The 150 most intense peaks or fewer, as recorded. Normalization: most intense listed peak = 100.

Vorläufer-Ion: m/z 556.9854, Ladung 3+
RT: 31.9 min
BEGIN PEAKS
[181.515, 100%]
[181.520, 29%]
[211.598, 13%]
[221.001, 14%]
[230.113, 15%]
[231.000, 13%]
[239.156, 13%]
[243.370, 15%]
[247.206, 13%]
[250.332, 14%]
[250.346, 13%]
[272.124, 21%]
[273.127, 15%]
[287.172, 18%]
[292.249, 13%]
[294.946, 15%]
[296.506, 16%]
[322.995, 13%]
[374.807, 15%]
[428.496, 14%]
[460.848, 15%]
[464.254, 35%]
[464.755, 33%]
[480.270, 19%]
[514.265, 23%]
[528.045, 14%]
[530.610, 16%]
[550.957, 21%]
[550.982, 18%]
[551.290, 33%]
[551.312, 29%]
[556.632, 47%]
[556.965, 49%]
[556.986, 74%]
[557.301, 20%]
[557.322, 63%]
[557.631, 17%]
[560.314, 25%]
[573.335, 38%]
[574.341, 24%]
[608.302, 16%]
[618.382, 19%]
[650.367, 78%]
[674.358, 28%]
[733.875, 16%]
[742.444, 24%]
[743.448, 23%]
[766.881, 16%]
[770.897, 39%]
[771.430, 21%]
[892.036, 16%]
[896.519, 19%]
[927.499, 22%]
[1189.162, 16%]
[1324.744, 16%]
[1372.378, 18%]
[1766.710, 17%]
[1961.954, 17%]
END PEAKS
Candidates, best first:
* KASLLGATPGVNSQLGR: 90%
Elemental formula: C71H125N23O23
Calculated mass: 1667.9319 Da
Mass error: +1.5 ppm
Matched intensity: 30%
Backbone bonds with an ion: 5 of 16
Precursor neutral mass: 1667.934 Da
Peaks accounted for: 230.113 internal GAT, 287.172 b(3), 464.254 y(9)(2+), 464.755 y(9)(2+) M+1, 550.982 parent-H2O(3+), 551.312 parent-NH3(3+), 556.986 parent(3+), 557.322 parent(3+) M+1, 560.314 y(5), 674.358 y(6), 742.444 b(8), 743.448 b(8) M+1, 896.519 b(10), 927.499 y(9)

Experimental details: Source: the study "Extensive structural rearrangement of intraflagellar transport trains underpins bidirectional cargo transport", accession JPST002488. The origin of the sample is Chlamydomonas reinhardtii. Sample conditions: strain: CC-4422 (dhc1b-3, mt+); genotype: dhc1b-3 temperature-sensitive dynein-2 heavy chain mutant; material: cilia; treatment: 34 °C for 10 hours, in situ DSSO cross-linking; medium: Tris-acetate-phosphate (TAP); extract: DSSO cross-linked peptides, size exclusion chromatography fraction; fraction: SEC C4. Digestion enzyme: trypsin. The measurements were made on Orbitrap Eclipse.